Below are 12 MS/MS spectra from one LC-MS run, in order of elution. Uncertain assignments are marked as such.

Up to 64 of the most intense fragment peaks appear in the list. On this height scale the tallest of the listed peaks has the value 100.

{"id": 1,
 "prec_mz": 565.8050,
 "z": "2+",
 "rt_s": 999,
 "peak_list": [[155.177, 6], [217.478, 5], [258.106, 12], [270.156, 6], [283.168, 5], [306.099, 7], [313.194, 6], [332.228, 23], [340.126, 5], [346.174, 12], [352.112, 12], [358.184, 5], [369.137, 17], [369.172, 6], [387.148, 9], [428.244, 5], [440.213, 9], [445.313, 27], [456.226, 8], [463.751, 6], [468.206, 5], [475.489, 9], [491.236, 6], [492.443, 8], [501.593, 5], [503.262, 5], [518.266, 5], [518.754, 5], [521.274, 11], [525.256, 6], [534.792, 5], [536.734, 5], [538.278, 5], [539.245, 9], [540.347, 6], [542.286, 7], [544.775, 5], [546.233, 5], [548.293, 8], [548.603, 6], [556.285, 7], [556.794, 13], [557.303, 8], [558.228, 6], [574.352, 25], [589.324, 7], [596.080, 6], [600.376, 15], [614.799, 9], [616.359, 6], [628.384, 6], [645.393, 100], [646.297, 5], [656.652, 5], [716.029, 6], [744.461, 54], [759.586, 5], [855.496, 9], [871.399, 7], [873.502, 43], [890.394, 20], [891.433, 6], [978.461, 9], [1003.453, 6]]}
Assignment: EQEVAELK[Carbamidomethyl]K 70% / EQEVAELKK[Carbamidomethyl] 5%
Interpreted peaks, taking the likeliest candidate:
- b2, 258.106
- y2, 332.228
- b3-H2O, 369.137
- b3, 387.148
- y7-H2O++, 428.244
- y3, 445.313
- b4-H2O, 468.206
- b5-H2O, 539.245
- p-H2O++, 556.794
- y4, 574.352
- y5, 645.393
- y6, 744.461
- y7-H2O, 855.496
- y7, 873.502

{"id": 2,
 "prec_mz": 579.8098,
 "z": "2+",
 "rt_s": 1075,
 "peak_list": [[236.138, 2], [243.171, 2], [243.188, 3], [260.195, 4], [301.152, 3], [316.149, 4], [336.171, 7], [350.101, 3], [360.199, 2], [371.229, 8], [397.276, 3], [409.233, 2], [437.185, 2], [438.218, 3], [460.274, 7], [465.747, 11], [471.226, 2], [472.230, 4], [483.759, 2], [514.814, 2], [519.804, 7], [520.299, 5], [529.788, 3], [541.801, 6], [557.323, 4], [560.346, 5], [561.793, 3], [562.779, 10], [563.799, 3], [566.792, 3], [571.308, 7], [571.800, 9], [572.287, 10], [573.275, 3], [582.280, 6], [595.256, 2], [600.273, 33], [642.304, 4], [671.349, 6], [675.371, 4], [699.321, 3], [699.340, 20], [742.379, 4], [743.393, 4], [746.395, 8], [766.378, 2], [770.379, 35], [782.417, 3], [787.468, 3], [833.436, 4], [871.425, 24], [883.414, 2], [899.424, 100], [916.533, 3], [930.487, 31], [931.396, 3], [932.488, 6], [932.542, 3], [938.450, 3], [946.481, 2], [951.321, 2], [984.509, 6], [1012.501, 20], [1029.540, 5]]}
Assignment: [Carbamidomethyl]-REQEVAELK 35% / RE[Carbamidomethyl]QEVAELK 20%
Interpreted peaks, taking the likeliest candidate:
- y2-NH3, 243.171
- y2, 260.195
- y3-H2O, 371.229
- y4, 460.274
- b3, 471.226
- b4, 600.273
- y6-NH3, 671.349
- b5, 699.340
- a6, 742.379
- b6, 770.379
- a7, 871.425
- b7, 899.424
- a8, 984.509
- b8, 1012.501

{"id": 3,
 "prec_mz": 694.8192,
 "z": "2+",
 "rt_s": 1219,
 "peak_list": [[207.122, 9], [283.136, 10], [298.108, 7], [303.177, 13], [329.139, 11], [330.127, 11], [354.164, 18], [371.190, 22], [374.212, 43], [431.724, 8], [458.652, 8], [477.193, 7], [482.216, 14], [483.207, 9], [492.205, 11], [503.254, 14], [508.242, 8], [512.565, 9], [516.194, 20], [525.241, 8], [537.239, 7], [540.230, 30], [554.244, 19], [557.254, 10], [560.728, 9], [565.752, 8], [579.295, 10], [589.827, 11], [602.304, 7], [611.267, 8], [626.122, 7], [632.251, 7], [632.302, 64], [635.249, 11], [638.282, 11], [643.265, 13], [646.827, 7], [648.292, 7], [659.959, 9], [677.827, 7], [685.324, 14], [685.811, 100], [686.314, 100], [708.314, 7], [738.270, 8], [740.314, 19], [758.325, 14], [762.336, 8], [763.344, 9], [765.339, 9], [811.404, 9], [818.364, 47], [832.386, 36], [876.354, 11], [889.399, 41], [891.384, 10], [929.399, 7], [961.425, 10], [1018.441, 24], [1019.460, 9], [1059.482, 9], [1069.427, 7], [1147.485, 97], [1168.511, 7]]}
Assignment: QLEEAE[Carbamidomethyl]EEAQR 75%
Interpreted peaks:
- y2, 303.177
- internal EEA, 330.127
- b3-NH3, 354.164
- b3, 371.190
- y3, 374.212
- b4-H2O, 482.216
- b4-NH3, 483.207
- y4, 503.254
- internal EEAE[Carbamidomethyl], 516.194
- b5-NH3, 554.244
- y5, 632.302
- p-H2O++, 685.811
- p-NH3++, 686.314
- b6-NH3, 740.314
- y6, 818.364
- y7, 889.399
- y8, 1018.441
- b9-NH3, 1069.427
- y9, 1147.485

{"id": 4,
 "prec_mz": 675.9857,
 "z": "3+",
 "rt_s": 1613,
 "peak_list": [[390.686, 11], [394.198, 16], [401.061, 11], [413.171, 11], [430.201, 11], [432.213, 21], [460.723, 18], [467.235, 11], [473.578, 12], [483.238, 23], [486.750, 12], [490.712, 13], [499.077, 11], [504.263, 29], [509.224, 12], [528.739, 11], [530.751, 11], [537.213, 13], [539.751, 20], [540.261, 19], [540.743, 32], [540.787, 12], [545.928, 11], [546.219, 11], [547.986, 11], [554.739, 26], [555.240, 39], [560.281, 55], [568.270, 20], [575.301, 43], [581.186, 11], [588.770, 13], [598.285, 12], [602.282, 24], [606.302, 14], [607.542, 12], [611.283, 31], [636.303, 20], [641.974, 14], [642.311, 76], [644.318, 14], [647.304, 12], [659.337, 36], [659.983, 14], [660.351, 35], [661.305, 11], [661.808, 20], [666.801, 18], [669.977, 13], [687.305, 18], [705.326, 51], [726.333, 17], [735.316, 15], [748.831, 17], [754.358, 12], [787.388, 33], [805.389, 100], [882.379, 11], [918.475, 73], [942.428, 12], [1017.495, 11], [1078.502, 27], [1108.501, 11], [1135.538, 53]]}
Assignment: [Carbamidomethyl]-KKM[Oxidation]EDSVGC[Carbamidomethyl]LETAEEVK 20% / KKM[Oxidation]E[Carbamidomethyl]DSVGC[Carbamidomethyl]LETAEEVK 5% / KKM[Oxidation]ED[Carbamidomethyl]SVGC[Carbamidomethyl]LETAEEVK 5%
Interpreted peaks, taking the likeliest candidate:
- y7-H2O++, 394.198
- y4, 504.263
- y9-H2O++, 530.751
- y9++, 539.751
- b9-NH3++, 546.219
- b9++, 554.739
- y10++, 568.270
- y5, 575.301
- b10-H2O++, 602.282
- b10++, 611.283
- b11-H2O++, 666.801
- p-H2O+++, 669.977
- b5-H2O, 687.305
- b5, 705.326
- b12++, 726.333
- y7-H2O, 787.388
- y7, 805.389
- b15-NH3++, 882.379
- y8, 918.475
- y9, 1078.502
- y10, 1135.538

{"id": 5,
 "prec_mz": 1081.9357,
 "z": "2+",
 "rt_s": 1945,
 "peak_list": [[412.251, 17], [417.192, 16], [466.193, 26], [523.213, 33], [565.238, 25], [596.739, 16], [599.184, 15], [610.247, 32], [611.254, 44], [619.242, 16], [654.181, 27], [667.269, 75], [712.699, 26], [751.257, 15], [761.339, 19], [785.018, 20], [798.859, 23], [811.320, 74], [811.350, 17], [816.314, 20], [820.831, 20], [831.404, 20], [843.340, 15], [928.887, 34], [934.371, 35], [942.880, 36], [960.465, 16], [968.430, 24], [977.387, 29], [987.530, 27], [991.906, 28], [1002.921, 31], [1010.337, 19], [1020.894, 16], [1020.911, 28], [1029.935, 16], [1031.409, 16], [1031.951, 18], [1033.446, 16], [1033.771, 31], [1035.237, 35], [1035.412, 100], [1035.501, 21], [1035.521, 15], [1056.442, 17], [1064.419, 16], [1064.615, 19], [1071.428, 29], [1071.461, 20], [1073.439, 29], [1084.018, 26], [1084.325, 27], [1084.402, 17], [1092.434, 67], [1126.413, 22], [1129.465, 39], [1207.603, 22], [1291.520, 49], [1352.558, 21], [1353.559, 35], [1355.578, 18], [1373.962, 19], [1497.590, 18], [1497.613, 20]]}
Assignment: HGSGSGQSSSYGPYGSGSGWSSS 90%
Interpreted peaks:
- y4, 466.193
- y5, 523.213
- y6, 610.247
- b7, 611.254
- y7, 667.269
- y9, 811.320
- b18++, 820.831
- b21-NH3++, 977.387
- b22-NH3++, 1020.894
- b11, 1035.412
- y11, 1071.428
- b12, 1092.434
- y13, 1291.520
- b14, 1352.558

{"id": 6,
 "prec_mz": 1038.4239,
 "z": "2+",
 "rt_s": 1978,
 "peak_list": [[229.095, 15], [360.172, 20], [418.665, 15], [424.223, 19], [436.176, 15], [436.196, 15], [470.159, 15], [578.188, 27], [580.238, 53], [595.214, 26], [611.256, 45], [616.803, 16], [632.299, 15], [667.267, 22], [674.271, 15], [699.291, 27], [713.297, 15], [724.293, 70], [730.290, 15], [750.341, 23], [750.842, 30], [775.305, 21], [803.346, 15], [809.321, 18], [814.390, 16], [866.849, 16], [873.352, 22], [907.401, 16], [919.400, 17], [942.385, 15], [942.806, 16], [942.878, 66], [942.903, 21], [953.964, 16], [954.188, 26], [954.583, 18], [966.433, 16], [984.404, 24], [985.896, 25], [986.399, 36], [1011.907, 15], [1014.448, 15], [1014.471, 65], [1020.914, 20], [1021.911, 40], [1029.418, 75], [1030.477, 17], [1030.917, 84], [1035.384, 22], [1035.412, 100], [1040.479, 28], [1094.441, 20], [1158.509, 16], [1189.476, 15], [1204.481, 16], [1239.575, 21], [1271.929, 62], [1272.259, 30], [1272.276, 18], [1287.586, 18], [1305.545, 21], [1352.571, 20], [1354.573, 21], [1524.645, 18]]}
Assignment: HGSGSGQSSSYGPYGSGSGWSS 99%
Interpreted peaks:
- y4, 436.176
- y6, 580.238
- b7, 611.256
- y7, 667.267
- y8, 724.293
- b20++, 942.385
- y10, 984.404
- b21++, 985.896
- b21++ isotope, 986.399
- p-H2O++, 1029.418
- b11, 1035.412
- b13, 1189.476
- y12, 1204.481
- b14, 1352.571

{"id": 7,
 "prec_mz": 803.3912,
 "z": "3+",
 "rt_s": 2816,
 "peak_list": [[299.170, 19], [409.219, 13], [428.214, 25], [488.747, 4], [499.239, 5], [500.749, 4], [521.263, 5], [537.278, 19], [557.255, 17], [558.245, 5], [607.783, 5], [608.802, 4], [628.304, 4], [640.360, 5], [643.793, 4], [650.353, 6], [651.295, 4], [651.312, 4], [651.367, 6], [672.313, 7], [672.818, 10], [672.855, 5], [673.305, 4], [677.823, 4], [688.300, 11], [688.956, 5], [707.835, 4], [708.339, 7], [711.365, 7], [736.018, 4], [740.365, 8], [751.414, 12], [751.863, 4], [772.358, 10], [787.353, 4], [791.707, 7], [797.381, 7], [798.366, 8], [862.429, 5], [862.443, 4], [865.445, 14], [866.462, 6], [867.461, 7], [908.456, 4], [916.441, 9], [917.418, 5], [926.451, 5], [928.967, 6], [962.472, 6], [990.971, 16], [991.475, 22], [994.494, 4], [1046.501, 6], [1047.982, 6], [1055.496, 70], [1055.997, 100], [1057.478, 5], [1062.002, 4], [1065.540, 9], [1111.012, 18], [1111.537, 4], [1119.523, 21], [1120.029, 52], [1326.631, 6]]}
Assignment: [Carbamidomethyl]-LQEEMLQREEAENTLQSFR 85%
Interpreted peaks:
- b2, 299.170
- y3, 409.219
- b3, 428.214
- y8-H2O++, 488.747
- y4, 537.278
- b4, 557.255
- y5, 650.353
- b10++, 672.313
- b10++ isotope, 672.818
- b5, 688.300
- b11++, 707.835
- b11++ isotope, 708.339
- y12++, 740.365
- y6, 751.414
- b12++, 772.358
- p-H2O+++, 797.381
- y7, 865.445
- y15++, 926.451
- y16++, 990.971
- b16-H2O++, 991.475
- y8, 994.494
- y17-H2O++, 1046.501
- y17++, 1055.496
- y17++ isotope, 1055.997
- y9, 1065.540
- y18-NH3++, 1111.012
- y18++, 1119.523
- y18++ isotope, 1120.029

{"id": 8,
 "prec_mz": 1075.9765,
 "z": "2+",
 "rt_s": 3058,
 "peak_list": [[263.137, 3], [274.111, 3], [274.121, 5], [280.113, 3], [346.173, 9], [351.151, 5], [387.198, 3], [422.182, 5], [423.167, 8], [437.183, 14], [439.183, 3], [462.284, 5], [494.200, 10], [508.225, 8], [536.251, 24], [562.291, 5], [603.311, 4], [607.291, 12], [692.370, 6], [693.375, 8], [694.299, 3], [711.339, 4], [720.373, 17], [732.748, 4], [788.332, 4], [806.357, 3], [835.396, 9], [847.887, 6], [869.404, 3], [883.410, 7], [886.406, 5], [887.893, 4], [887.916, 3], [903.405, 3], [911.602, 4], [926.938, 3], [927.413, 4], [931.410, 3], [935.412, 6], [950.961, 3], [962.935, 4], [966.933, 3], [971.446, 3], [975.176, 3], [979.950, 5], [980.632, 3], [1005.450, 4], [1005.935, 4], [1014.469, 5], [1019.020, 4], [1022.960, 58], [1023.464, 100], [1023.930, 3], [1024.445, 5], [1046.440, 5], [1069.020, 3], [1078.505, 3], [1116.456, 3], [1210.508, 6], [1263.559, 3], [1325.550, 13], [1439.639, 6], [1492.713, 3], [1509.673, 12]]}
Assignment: LC[Carbamidomethyl]YVALDFEQEMAMVASSS 90%
Interpreted peaks:
- b2, 274.121
- y3, 280.113
- y4, 351.151
- b3, 437.183
- b4, 536.251
- b5, 607.291
- b6, 720.373
- b7, 835.396

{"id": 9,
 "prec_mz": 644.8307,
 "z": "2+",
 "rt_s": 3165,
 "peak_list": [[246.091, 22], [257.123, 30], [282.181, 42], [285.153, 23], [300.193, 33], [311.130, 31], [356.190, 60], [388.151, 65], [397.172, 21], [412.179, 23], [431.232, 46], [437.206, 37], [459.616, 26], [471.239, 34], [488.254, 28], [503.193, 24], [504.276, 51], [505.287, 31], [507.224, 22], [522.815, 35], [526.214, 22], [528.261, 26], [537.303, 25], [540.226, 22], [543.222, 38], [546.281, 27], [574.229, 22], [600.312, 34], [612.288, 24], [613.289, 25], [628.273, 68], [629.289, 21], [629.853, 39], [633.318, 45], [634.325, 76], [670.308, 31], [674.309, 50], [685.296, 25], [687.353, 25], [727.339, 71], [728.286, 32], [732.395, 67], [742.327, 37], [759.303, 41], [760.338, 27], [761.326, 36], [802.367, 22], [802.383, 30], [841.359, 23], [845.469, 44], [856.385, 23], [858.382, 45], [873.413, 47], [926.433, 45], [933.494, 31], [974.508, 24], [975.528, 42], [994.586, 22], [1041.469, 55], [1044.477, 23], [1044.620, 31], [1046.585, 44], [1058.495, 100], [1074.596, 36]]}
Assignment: ISVMGGEQAANVL 99%
Interpreted peaks:
- internal MGG, 246.091
- internal AAN, 257.123
- b3-H2O, 282.181
- b3, 300.193
- internal AANV, 356.190
- b4, 431.232
- b5, 488.254
- b8, 802.383
- b9-NH3, 856.385
- b9, 873.413
- b10-H2O, 926.433
- b11-NH3, 1041.469
- b11, 1058.495

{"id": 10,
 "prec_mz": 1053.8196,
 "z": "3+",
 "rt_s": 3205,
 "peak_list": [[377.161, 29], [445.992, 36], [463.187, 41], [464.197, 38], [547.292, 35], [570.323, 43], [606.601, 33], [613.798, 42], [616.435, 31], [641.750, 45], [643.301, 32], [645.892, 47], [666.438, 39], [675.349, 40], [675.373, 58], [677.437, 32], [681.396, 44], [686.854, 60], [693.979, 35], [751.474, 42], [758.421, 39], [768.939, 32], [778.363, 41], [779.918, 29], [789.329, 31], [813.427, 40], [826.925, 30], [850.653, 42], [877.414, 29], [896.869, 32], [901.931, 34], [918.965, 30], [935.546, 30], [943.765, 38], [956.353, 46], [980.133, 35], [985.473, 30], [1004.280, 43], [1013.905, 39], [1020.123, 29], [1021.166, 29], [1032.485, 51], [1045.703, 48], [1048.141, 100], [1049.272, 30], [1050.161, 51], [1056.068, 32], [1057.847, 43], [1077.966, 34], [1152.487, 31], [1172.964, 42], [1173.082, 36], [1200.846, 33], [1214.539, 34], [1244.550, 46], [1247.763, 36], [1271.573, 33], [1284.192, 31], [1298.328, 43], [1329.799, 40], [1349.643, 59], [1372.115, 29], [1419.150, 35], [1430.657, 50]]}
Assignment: FWEVISDEHGIDPTGSYH[Carbamidomethyl]GDSDLQLER 15% / [Carbamidomethyl]-FWEVISDEHGIDPTGSYHGDSDLQLER 10% / FWEVISDEH[Carbamidomethyl]GIDPTGSYHGDSDLQLER 5%
Interpreted peaks, taking the likeliest candidate:
- y10++, 613.798
- b5, 675.349
- b7, 877.414
- y9, 1032.485
- p-NH3+++, 1048.141
- b24++, 1372.115

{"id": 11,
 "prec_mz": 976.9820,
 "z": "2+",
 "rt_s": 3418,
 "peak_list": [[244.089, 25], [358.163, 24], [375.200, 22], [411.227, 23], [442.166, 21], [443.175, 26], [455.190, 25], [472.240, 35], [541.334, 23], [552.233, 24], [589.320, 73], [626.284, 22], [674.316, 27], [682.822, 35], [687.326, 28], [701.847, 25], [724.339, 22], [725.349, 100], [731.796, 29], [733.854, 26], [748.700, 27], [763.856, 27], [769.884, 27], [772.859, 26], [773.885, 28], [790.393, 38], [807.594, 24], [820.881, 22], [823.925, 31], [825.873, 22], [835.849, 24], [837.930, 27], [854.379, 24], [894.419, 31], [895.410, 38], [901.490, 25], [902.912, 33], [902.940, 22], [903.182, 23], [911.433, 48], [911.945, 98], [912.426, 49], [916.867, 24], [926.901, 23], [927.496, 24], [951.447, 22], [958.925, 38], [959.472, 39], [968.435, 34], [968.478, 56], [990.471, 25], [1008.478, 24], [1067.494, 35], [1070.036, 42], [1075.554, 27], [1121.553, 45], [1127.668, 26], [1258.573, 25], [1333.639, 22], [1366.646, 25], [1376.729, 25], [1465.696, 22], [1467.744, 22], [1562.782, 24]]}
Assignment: EENVGLHQTLDQTLNEL 40%
Interpreted peaks:
- y3-NH3, 358.163
- y5, 589.320
- b12-NH3++, 674.316
- b12++, 682.822
- b13-H2O++, 724.339
- b16-NH3++, 902.912
- b16++, 911.433
- y8-H2O, 927.496
- p-NH3++, 968.478
- b9-H2O, 990.471
- b9, 1008.478
- b10, 1121.553
- b13, 1465.696

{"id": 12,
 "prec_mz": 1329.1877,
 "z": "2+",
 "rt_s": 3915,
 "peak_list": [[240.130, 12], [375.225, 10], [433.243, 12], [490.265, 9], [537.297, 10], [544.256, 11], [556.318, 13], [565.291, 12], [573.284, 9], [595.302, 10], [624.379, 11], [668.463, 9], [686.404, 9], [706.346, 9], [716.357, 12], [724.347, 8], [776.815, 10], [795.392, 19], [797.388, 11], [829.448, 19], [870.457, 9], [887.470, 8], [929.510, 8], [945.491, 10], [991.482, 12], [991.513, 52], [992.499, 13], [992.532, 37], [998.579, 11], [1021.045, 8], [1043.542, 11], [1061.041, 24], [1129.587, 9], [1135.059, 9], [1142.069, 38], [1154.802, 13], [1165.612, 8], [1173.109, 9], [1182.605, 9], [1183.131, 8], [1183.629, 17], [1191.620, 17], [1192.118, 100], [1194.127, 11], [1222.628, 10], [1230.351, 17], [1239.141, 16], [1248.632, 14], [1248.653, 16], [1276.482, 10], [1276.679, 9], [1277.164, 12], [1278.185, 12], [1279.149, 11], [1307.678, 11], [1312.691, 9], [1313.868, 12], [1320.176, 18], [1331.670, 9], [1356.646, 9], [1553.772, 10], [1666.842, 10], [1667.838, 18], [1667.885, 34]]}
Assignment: TLTGTVIDSGDGVTHVIPVAEGYVIGS 90%
Interpreted peaks:
- y4, 375.225
- internal GYVI, 433.243
- y6, 595.302
- b7, 686.404
- y7-H2O, 706.346
- y7, 724.347
- y8, 795.392
- b9-H2O, 870.457
- b10, 945.491
- y10, 991.513
- b23++, 1142.069
- b24-H2O++, 1182.605
- b24++, 1191.620
- b25-H2O++, 1239.141
- b26++, 1276.679
- p-H2O++, 1320.176
- b16, 1553.772
- b17, 1666.842
- b17 isotope, 1667.838

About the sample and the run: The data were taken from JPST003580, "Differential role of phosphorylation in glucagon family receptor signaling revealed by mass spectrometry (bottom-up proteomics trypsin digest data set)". Sample from Homo sapiens. The sample: strain: FreeStyle 293-F; material: cells; treatment: glucagon (1-29); dose: 1 µM; time: 10 min. Peptides were generated by digestion with trypsin.